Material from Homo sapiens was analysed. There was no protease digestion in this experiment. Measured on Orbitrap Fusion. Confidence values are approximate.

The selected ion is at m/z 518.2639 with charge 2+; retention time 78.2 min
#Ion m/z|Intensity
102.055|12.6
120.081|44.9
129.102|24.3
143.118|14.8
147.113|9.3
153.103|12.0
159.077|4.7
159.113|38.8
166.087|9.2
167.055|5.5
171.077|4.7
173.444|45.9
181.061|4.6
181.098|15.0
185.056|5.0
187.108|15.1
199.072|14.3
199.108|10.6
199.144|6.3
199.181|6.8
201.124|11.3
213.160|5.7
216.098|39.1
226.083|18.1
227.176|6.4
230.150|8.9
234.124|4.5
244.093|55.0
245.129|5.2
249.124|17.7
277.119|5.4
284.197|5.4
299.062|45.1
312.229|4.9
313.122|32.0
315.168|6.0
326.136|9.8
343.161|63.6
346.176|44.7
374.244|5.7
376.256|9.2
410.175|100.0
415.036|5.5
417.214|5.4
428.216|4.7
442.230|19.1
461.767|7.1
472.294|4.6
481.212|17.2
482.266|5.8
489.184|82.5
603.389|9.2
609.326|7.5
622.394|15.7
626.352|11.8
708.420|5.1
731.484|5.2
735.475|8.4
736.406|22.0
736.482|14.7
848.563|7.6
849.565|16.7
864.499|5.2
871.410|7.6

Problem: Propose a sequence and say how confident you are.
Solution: NEVVLAPM[+15.9949]F
Chance of being right: 0.99

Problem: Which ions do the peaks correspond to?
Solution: y3 410.175; b3 343.161; b2 244.093; imm F 120.081; y3-CH4SO 346.176; a2 216.098; y2 313.122; b4 442.230; b2-H2O 226.083; y2-CH4SO 249.124; y4 481.212; imm E 102.055; b6 626.352; b3-NH3 326.136; y1 166.087; b6-NH3 609.326; a3 315.168; y4-CH4SO 417.214; int. VLA 284.197; int. VVL 312.229

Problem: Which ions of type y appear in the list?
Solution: y1, y2, y3 and y4.

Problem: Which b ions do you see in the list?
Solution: b2, b3, b4 and b6.

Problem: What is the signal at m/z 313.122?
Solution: It is y2 at m/z 313.122: the last 2 residues (MF), charge 1+.

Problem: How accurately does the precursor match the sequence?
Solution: From the calculated m/z, 518.2626, an error of +2.5 ppm follows.